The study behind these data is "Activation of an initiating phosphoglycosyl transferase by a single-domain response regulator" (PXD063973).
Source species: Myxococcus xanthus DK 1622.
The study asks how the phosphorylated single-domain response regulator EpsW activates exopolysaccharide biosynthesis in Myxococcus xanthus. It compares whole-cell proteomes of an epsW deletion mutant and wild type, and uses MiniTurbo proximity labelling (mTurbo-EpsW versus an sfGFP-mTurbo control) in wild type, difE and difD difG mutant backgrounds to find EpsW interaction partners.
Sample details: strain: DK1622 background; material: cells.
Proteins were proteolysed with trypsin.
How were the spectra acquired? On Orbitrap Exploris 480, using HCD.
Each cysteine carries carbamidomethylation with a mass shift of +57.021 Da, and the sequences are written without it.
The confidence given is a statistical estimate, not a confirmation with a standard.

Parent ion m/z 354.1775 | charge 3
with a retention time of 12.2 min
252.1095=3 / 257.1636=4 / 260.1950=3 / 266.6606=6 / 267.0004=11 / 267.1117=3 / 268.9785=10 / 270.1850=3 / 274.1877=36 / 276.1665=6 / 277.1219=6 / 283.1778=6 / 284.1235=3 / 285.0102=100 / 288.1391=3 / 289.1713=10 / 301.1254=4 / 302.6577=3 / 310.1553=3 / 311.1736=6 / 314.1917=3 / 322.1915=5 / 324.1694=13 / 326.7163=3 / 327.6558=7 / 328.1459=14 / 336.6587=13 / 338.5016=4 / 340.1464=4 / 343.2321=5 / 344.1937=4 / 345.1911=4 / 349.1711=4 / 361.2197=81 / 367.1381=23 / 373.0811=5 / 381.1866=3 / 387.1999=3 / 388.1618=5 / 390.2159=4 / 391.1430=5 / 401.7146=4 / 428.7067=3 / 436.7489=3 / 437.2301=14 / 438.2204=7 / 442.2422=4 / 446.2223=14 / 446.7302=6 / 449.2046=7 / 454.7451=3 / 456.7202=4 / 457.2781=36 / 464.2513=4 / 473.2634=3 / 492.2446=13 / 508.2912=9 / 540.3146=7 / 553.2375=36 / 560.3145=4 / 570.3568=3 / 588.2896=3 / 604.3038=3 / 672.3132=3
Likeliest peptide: SVHGGDFSVR - 0.98
PTMs: none; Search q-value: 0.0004; Organism: Myxococcus xanthus; Order taken from the database: S1-H3, G5-D6, V9-R10
Matched peaks: y(2) +VR (274.19); y(3) +S (361.22); y(4) +F (508.29); b(3) +SVH (324.17); b(4) +G (381.19); b(6) +GD (553.24); b(6)(2+) (277.12); y(2)-NH3 (257.16); y(3)-NH3 (344.19); y(8)-H2O(2+) (428.71); int. HGG (252.11); int. HGGD (367.14); int. DFSV (449.20)